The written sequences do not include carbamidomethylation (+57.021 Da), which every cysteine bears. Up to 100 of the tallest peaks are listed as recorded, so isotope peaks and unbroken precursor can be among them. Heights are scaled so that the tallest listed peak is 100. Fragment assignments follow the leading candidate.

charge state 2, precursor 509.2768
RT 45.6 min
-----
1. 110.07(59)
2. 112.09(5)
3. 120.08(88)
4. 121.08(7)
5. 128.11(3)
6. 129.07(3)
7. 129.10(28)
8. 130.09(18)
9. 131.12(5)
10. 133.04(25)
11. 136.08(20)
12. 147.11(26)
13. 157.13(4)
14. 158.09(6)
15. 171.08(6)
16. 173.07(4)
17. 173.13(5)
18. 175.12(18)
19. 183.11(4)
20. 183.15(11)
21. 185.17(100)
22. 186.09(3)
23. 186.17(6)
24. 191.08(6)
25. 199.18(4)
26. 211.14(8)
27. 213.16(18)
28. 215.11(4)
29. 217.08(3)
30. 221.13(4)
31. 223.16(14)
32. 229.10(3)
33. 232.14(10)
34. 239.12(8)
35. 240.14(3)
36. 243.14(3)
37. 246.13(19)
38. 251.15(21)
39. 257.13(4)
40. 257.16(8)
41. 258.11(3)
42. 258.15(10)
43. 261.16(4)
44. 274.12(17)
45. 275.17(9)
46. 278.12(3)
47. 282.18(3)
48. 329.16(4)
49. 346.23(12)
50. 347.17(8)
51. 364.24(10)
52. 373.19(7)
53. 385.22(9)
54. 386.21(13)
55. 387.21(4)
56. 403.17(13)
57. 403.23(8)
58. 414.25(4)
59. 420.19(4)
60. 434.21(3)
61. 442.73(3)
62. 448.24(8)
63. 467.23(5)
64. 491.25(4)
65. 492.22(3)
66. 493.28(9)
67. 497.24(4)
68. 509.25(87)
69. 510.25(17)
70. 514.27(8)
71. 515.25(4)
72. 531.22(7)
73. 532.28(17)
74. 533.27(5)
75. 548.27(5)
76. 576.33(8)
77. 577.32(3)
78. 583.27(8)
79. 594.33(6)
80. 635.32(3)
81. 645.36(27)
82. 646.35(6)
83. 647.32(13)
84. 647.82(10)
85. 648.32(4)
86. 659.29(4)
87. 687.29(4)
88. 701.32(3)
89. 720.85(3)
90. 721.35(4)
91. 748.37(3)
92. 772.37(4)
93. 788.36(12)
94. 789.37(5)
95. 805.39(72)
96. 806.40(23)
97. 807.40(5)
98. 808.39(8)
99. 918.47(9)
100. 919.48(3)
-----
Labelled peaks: 147.11 y1+ +K, 275.17 y2+ +Q, 403.23 y3+ +Q, 532.28 y4+ +E, 645.36 y5+ +L, 805.39 y6+ +C, 918.47 y7+ +I, 213.16 b2+ +VI, 373.19 b3+ +C, 129.10 y1-H2O+, 130.09 y1-NH3+, 257.16 y2-H2O+, 258.15 y2-NH3+, 385.22 y3-H2O+, 386.21 y3-NH3+, 514.27 y4-H2O+, 515.25 y4-NH3+, 788.36 y6-NH3+, 185.17 a2+, 387.21 int ICL, 403.17 int CLE, 531.22 int CLEQ, 133.04 C(cam) immonium, 186.17 a2+ 13C, 789.37 y6-NH3+ 13C, 806.40 y6+ 13C, 807.40 y6+ 13C2, 919.48 y7+ 13C
Leading candidate: VICLEQQK (prob. 99%)
Mods: only the fixed ones | Calculated monoisotopic mass: 1016.5325 Da | Precursor mass error: +6.5 ppm | Matched intensity: 42% | Bonds covered: 7 of 7 | Protein: Methenyltetrahydrofolate synthase domain-containing protein (A0A8R2AK25) | Position in protein: 95-102 | Stretches of unproven order: none

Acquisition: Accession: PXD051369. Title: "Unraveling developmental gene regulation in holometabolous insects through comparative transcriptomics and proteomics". The sample was obtained from Bombyx mori. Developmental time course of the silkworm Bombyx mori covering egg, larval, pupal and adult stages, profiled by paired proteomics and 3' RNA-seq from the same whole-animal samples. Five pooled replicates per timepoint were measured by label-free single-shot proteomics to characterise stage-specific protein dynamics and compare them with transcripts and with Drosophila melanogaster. Sample conditions: material: whole animal; time: egg, freshly laid (white); stage: egg. The digesting enzyme was trypsin. The mass spectrometer used was Orbitrap Exploris 480, with HCD as the fragmentation method.